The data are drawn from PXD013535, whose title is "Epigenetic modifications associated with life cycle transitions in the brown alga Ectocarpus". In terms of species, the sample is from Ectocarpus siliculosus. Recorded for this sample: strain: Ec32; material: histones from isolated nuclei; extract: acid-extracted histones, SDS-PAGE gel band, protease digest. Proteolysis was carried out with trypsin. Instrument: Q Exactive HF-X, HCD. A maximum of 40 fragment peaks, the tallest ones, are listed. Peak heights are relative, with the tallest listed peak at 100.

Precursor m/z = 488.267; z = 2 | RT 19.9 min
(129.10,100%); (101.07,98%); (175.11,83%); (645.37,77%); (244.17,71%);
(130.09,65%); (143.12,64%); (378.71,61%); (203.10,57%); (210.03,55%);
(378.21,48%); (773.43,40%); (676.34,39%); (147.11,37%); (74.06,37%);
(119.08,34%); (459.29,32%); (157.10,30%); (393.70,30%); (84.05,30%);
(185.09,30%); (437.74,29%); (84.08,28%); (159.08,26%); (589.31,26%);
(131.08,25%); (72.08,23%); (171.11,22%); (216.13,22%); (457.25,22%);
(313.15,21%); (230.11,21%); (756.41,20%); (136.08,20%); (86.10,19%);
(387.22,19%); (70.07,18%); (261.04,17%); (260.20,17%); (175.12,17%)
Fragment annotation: y1 +K = 147.11, y2 +P = 244.17, y4 +SK = 459.29, y5 +W = 645.37, y6 +Q = 773.43, y6^2 = 387.22, y7^2 +T = 437.74, b2 +TT = 203.10, y1-H2O = 129.10, y1-NH3 = 130.09, y6-NH3 = 756.41, y6-H2O^2 = 378.21, y6-NH3^2 = 378.71, b2-H2O = 185.09, b3-H2O = 313.15, a1 = 74.06, a2 = 175.11, int. SK = 216.13, int. TQ = 230.11, imm(P) = 70.07, imm(Q-NH3) = 84.05, imm(K-NH3) = 84.08, imm(Q) = 101.07
Peptide: TTQWSKPK, probability 99%
Modified residues: none | Formula: C44H70N12O13 | Theoretical neutral mass: 974.5185 Da | Bonds covered: 6 of 7 | Stretches of unproven order: S5-K6